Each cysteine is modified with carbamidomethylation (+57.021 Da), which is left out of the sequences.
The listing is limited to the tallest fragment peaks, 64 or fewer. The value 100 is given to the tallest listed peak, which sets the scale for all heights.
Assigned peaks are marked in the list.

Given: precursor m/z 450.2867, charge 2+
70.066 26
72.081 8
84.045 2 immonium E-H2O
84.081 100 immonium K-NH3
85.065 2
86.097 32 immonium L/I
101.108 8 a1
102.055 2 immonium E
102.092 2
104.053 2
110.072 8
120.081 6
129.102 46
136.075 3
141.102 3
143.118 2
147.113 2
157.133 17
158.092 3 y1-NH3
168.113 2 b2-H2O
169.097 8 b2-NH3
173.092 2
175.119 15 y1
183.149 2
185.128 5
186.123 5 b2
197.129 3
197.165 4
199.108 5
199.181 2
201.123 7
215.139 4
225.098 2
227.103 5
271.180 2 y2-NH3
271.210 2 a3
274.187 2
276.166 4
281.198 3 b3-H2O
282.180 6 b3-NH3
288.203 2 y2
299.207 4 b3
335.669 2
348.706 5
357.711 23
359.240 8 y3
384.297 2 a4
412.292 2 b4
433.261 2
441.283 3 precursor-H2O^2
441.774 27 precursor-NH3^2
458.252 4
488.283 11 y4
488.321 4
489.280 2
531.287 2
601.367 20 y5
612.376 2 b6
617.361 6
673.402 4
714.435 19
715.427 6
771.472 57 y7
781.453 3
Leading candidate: KGLLEALR [99%]
Mods: none
Calculated mass: 898.5600 Da
Error: -1.3 ppm
Bonds covered: 7 of 7
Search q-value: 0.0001
Residues whose order the peaks leave open: none

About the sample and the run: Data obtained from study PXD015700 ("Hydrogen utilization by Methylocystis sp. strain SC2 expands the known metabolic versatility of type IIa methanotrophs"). The sample was prepared from Methylocystis hydrogenophila. The sample: strain: SC2; material: cells. The proteins underwent trypsin digestion. Spectra from Q Exactive.